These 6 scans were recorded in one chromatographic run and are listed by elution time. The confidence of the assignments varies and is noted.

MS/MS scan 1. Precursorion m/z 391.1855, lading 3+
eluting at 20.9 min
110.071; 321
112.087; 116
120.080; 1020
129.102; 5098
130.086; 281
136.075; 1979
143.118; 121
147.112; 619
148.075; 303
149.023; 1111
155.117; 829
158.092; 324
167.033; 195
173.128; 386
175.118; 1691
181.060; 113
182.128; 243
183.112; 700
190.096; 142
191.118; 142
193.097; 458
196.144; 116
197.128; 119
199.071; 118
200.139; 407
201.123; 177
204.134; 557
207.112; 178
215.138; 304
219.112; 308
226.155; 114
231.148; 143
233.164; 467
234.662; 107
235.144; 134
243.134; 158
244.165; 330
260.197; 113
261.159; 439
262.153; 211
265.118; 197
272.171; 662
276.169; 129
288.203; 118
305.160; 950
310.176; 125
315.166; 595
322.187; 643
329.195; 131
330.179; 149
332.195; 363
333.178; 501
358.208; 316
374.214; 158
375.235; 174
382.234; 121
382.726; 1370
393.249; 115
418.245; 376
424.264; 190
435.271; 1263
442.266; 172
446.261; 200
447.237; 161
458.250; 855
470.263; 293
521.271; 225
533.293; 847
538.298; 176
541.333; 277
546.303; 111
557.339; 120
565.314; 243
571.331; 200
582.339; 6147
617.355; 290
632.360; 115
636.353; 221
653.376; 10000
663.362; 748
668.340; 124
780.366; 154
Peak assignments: 147.112 y1 +K, 310.176 y2 +Y, 447.237 y3 +H, 333.178 y5(2+) +FA, 780.366 y6 +D, 129.102 y1-H2O, 130.086 y1-NH3, 235.144 a2, 110.071 H immonium, 120.080 F immonium, 136.075 Y immonium
Candidates, best first:
1) VYEDFAHYK, 0.50
Neutral mass: 1170.535 Da

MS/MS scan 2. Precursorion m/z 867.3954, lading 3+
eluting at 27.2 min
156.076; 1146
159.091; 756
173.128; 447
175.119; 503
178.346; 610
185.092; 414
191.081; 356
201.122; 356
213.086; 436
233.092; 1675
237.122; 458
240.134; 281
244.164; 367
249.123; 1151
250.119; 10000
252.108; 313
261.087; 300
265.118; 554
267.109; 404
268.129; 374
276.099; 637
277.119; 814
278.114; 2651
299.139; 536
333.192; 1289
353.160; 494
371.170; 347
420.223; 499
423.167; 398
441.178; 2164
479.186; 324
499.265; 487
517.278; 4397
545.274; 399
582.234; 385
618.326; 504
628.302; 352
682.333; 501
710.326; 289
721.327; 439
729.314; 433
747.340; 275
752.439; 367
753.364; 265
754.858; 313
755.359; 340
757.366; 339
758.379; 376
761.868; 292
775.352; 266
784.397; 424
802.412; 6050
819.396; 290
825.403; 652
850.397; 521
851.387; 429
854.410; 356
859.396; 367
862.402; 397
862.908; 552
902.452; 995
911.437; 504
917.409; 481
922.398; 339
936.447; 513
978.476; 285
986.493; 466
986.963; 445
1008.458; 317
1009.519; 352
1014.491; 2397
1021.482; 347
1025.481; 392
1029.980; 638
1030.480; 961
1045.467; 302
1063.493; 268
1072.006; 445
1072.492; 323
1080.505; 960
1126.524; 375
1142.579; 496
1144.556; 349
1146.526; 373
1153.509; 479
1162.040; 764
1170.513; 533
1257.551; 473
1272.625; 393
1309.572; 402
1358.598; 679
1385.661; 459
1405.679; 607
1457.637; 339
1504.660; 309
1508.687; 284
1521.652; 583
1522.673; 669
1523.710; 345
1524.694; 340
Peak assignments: 333.192 y2 +WK, 420.223 y3 +S, 517.278 y4 +P, 618.326 y5 +T, 802.412 y7 +PS, 1014.491 y9 +PD, 1142.579 y10 +K, 1385.661 y12 +NE, 761.868 y13(2+) +H, 862.402 y15(2+) +SN, 1029.980 y18(2+) +STF, 1080.505 y19(2+) +T, 1162.040 y20(2+) +Y, 278.114 b2 +NY, 441.178 b3 +Y, 499.265 y4-H2O, 784.397 y7-H2O, 261.087 b2-NH3, 423.167 b3-H2O, 250.119 a2, 185.092 int PS, 213.086 int PD, 237.122 int YT-CO, 249.123 int TF, 252.108 int NH, 265.118 int YT, 353.160 int PSW-H2O, 371.170 int PSW, 159.091 W immonium, 862.908 y15(2+) M+1, 1030.480 y18(2+) M+1
Candidates, best first:
1) NYYTSTFSNHNEKPDPSTPSWK, 0.99
Precursor mass error: +1.1 ppm; Intensity explained: 57%; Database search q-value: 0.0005; Neutral mass: 2599.164 Da; Order not fixed by the main ion series: N1-Y2, S5-F7, S8-N9, N11-E12, P14-D15, P16-S17, W21-K22

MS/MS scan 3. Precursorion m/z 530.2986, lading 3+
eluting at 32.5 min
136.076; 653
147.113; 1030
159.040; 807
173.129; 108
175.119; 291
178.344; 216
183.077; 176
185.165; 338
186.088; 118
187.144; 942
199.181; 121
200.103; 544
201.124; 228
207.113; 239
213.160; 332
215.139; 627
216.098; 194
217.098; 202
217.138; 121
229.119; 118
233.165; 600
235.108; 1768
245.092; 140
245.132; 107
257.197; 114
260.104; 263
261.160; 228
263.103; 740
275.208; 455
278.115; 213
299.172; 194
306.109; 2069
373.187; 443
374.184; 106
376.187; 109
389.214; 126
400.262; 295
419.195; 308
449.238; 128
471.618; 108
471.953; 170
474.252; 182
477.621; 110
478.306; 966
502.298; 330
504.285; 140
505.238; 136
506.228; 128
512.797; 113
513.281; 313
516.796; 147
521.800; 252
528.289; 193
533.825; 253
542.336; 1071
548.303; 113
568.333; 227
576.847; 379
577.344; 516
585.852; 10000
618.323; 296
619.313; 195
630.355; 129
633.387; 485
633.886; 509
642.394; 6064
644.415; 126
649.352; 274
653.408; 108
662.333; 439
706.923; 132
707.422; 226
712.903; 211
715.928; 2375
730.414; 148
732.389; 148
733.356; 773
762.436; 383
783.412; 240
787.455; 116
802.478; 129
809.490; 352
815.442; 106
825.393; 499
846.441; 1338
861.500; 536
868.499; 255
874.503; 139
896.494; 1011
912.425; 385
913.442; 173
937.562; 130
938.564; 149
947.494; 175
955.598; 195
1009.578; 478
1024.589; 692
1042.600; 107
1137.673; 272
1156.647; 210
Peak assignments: 147.113 y1 +K, 275.208 y2 +K, 400.262 y7(2+), 955.598 y9 +GV, 478.306 y9(2+), 542.336 y10(2+) +Q, 585.852 y11(2+) +S, 642.394 y12(2+) +L, 715.928 y13(2+) +F, 477.621 y13(3+), 159.040 b1 +(carb)-D, 306.109 b2 +F, 419.195 b3 +L, 506.228 b4 +S, 257.197 y2-H2O, 533.825 y10-NH3(2+), 576.847 y11-H2O(2+), 577.344 y11-NH3(2+), 633.387 y12-H2O(2+), 633.886 y12-NH3(2+), 706.923 y13-H2O(2+), 707.422 y13-NH3(2+), 278.115 a2, 173.129 int LS-CO, 186.088 int QG, 201.124 int LS, 216.098 int SQ, 233.165 int FL-CO, 261.160 int FL
Candidates, best first:
1) (carb)-DFLSQGVRPSALKK, 0.85
Precursor mass error: +0.4 ppm; Intensity explained: 58%; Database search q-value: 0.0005; Neutral mass: 1587.874 Da; Order not fixed by the main ion series: G6-V7, R8-L12

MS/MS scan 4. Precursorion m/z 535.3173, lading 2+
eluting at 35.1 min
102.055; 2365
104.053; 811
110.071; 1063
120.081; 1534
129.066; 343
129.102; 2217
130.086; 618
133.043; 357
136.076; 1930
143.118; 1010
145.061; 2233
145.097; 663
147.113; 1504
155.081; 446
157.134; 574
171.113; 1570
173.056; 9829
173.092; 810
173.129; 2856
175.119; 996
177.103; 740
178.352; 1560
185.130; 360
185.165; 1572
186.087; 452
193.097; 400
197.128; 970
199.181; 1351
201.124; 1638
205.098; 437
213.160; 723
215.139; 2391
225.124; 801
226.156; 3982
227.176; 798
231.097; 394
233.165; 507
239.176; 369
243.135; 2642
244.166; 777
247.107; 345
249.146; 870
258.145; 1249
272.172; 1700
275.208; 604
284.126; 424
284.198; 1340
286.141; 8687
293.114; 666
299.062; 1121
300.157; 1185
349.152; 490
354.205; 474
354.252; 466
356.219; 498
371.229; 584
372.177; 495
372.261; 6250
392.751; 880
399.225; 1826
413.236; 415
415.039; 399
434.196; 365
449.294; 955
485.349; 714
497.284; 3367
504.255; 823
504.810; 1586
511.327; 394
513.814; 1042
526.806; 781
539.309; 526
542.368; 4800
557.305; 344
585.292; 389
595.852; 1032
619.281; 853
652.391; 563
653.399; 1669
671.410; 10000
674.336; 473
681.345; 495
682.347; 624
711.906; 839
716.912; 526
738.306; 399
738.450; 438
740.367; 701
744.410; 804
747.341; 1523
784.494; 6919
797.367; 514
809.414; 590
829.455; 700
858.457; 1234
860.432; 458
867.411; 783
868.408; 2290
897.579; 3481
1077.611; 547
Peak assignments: 147.113 y1 +K, 275.208 y2 +K, 372.261 y3 +P, 485.349 y4 +L, 542.368 y5 +G, 671.410 y6 +E, 784.494 y7 +I, 392.751 y7(2+), 897.579 y8 +L, 449.294 y8(2+), 173.056 b1 +(carb)-E, 286.141 b2 +L, 399.225 b3 +I, 585.292 b5 +EG, 129.102 y1-H2O, 130.086 y1-NH3, 354.252 y3-H2O, 653.399 y6-H2O, 145.061 a1, 258.145 a2, 371.229 a3, 526.806 precursor-NH3(2+), 143.118 int GL-CO, 171.113 int GL, 199.181 int LI-CO, 215.139 int IE-CO, 225.124 int IE-H2O, 226.156 int PK, 227.176 int LI, 243.135 int IE, 300.157 int IEG, 356.219 int LIE, 102.055 E immonium
Candidates, best first:
1) (carb)-ELIEGLPKK, 0.90
Precursor mass error: +2.0 ppm; Intensity explained: 60%; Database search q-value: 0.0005; Neutral mass: 1068.620 Da; Order not fixed by the main ion series: none

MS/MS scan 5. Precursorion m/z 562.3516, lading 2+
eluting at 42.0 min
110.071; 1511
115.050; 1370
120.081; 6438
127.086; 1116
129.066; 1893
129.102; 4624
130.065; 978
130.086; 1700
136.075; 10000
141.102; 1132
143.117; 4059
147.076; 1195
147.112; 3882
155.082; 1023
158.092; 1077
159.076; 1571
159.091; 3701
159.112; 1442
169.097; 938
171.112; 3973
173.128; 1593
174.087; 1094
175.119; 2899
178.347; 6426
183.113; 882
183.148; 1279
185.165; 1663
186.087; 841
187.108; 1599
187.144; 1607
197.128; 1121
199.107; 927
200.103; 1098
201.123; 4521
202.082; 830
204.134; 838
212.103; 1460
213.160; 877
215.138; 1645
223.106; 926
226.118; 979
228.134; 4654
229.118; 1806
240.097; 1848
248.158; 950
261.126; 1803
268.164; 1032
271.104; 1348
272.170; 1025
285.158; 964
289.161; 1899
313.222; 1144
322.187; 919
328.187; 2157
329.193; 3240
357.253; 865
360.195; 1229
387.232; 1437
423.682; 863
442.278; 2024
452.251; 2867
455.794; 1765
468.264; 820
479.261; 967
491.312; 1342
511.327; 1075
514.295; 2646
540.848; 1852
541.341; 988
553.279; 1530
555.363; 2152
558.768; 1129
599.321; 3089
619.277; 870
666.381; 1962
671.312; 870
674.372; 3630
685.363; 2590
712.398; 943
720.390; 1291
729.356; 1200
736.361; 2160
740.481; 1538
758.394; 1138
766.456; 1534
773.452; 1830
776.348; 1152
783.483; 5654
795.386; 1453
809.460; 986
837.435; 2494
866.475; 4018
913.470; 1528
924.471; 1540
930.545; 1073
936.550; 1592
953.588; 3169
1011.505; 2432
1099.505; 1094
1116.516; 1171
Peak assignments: 175.119 y1 +R, 272.170 y2 +P, 329.193 y3 +G, 442.278 y4 +L, 555.363 y5 +I, 783.483 y7 +GK(carb), 953.588 y9 +GL, 171.112 b2 +VA, 228.134 b3 +G, 158.092 y1-NH3, 766.456 y7-NH3, 143.117 a2
Candidates, best first:
1) VAGLGK(carb)ILGPR, 0.90
Precursor mass error: +1.2 ppm; Intensity explained: 18%; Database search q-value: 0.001; Neutral mass: 1122.689 Da; Order not fixed by the main ion series: V1-A2, G5-K6

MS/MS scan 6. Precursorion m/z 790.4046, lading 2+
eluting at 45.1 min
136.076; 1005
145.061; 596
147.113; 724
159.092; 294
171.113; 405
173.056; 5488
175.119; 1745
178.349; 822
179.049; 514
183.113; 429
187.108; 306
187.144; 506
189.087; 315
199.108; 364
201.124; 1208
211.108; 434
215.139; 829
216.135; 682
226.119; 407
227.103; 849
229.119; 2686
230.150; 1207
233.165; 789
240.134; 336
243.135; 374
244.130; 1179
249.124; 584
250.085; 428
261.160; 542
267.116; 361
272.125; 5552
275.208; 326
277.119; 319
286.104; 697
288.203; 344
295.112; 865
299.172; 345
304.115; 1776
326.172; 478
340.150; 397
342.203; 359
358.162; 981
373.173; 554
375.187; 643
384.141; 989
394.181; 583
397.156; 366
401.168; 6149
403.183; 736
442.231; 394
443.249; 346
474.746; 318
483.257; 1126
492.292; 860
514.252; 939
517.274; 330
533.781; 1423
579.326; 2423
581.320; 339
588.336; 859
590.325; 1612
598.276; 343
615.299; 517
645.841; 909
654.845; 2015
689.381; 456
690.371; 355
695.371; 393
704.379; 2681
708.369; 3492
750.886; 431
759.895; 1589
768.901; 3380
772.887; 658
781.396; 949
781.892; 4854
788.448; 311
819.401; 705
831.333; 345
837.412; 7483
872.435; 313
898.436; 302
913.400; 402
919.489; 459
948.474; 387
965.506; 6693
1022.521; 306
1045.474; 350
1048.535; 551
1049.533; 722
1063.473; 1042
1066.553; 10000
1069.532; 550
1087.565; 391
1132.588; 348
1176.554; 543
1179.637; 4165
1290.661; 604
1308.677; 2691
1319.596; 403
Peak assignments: 175.119 y1 +R, 288.203 y2 +L, 492.292 y4 +GF, 579.326 y5 +S, 708.369 y6 +E, 837.412 y7 +E, 965.506 y8 +K, 483.257 y8(2+), 1066.553 y9 +T, 533.781 y9(2+), 1179.637 y10 +L, 590.325 y10(2+), 1308.677 y11 +E, 654.845 y11(2+), 704.379 y12(2+) +V, 173.056 b1 +(carb)-E, 272.125 b2 +V, 401.168 b3 +E, 514.252 b4 +L, 615.299 b5 +T, 872.435 b7 +KE, 819.401 y7-H2O, 948.474 y8-NH3, 474.746 y8-NH3(2+), 1048.535 y9-H2O, 1049.533 y9-NH3, 581.320 y10-H2O(2+), 1290.661 y11-H2O, 645.841 y11-H2O(2+), 695.371 y12-H2O(2+), 145.061 a1, 244.130 a2, 373.173 a3, 781.396 precursor-H2O(2+), 781.892 precursor-NH3(2+), 187.144 int LT-CO, 201.124 int VE-CO, 211.108 int VE-H2O, 215.139 int LT, 229.119 int VE, 230.150 int TK, 233.165 int FL-CO, 243.135 int EL, 261.160 int FL, 342.203 int VEL, 443.249 int VELT
Candidates, best first:
1) (carb)-EVELTKEESGFLR, 0.90
Precursor mass error: +3.6 ppm; Intensity explained: 73%; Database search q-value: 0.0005; Neutral mass: 1578.795 Da; Order not fixed by the main ion series: G10-F11

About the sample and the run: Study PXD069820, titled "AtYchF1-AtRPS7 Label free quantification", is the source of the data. Source organism: Arabidopsis thaliana. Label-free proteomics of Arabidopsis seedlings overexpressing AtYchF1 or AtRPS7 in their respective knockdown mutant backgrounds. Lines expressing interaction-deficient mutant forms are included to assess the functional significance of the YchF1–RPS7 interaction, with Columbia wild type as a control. Conditions of this sample: material: whole seedlings; time: 11 days old. The peptides result from digestion with trypsin. Run on Orbitrap Fusion Lumos, fragmented with HCD.